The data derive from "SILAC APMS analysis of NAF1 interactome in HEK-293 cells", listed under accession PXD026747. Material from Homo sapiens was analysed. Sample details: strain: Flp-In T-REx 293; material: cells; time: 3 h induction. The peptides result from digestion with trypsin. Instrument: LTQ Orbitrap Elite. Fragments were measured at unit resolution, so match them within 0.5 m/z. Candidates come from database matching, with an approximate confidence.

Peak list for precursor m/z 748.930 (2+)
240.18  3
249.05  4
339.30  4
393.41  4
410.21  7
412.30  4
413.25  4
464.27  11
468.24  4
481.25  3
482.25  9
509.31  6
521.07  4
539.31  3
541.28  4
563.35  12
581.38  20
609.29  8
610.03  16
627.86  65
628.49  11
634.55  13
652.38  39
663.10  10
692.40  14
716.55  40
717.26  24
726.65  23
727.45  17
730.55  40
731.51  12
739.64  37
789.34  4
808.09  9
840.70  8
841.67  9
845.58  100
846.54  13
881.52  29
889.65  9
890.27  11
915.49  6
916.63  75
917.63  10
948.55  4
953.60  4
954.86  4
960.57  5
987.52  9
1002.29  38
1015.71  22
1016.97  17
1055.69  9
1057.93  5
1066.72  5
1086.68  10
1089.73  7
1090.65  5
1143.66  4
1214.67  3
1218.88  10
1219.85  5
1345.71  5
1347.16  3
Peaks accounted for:
845.58  y9
916.63  y10
1015.71  y11
1086.68  y12
627.86  y14++
482.25  b5
581.38  b6
652.38  b7
393.41  b4-H2O
464.27  b5-H2O
563.35  b6-H2O
634.55  b7-H2O
739.64  prec-H2O++
846.54  y9 isotope
917.63  y10 isotope
Sequence: ELPAAVAPAGPASLAR[Label:13C(6)]
Assignment confidence: 0.85
Modified residues: a heavy SILAC label on R16
Elemental formula: C60[13C]6H111N19O20
Calculated mass: 1495.8454 Da
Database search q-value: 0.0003
Protein: 6-phosphogluconolactonase (PGLS, O95336)
Location: 57-72
Protein's organism: Homo sapiens
Precursor neutral mass: 1495.845 Da